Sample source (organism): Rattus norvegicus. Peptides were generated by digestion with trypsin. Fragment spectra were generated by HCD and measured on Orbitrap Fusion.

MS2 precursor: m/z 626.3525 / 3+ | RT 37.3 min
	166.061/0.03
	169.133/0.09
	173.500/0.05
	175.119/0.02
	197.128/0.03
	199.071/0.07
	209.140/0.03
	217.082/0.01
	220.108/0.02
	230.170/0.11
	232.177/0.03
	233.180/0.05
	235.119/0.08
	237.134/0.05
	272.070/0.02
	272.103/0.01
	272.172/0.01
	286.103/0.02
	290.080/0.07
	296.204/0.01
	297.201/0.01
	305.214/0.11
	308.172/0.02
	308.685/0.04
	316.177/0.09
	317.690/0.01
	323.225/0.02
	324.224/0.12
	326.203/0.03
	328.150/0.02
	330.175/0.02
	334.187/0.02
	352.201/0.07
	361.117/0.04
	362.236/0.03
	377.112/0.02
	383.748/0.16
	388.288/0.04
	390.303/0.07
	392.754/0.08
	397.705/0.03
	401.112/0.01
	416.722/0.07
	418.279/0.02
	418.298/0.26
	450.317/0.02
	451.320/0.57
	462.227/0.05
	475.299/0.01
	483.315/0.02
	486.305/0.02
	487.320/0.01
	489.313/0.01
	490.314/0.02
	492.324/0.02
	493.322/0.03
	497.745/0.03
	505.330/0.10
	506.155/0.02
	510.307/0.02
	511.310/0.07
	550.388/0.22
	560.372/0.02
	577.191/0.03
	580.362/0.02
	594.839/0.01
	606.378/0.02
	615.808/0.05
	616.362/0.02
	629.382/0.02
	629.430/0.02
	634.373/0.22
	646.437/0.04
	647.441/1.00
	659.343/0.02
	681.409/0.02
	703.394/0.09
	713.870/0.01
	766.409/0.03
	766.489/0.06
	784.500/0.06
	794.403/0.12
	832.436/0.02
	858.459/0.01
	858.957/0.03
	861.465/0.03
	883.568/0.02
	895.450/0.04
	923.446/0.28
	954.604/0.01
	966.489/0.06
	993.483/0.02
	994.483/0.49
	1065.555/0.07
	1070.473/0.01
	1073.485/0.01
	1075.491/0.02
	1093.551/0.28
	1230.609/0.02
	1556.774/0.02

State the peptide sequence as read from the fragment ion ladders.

The precursor ion at m/z 626.3525 carries charge 3+, so its neutral mass is 1876.036 Da.

y ions in order from the C-terminus, measured from water plus a proton (19.018):
y1 451.320: +432.302 = K(+304.21)
y2 550.388: +99.068 = V
y3 647.441: +97.053 = P
y4 784.500: +137.059 = H
y5 883.568: +99.068 = V
y6 954.604: +71.036 = A
Mass difference, last y ion to MH+: 922.44 = a gap, left open

b ions: N-terminus first, starting mass one proton (1.007):
b1 418.298: +417.291 = L/I with the terminal +304.21
b2 505.330: +87.032 = S
b3 634.373: +129.043 = E
b4 794.403: +160.030 = C(+57.02)
b5 923.446: +129.043 = E
b6 994.483: +71.037 = A
b7 1093.551: +99.068 = V
b8 1230.609: +137.058 = H
MH+ less water exceeds the last b ion by 628.42, corresponding to a gap, left open

The peptide (+304.21)-ISEC(+57.02)EAVHPVK(+304.21) is the match, with a theoretical mass of 1876.037 Da. The ladders do not distinguish L from I.

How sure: very strong, 99%
Assignments:
ion	m/z
y1	451.320
y2	550.388
y3	647.441
y3^2	324.224
y4	784.500
y4^2	392.754
y5	883.568
y6	954.604
b1	418.298
b2	505.330
b3	634.373
b4	794.403
b5	923.446
b6	994.483
b7	1093.551
b8	1230.609
b8^2	615.808
b10^2	713.870
y3-H2O	629.430
y4-H2O	766.489
b2-H2O	487.320
b3-H2O	616.362
a1	390.303
a3	606.378
a4	766.409
a5	895.450
a6	966.489
a7	1065.555
int. PV-CO	169.133
int. PV	197.128
int. SE-H2O	199.071
int. VH-CO	209.140
int. SE	217.082
int. HP	235.119
int. VH	237.134
int. EC(+57.02)-H2O	272.070
int. EC(+57.02)	290.080
int. AVH	308.172
int. VHP	334.187
int. C(+57.02)EA	361.117
int. SEC(+57.02)	377.112
int. SEC(+57.02)E	506.155
cleaved tag	305.214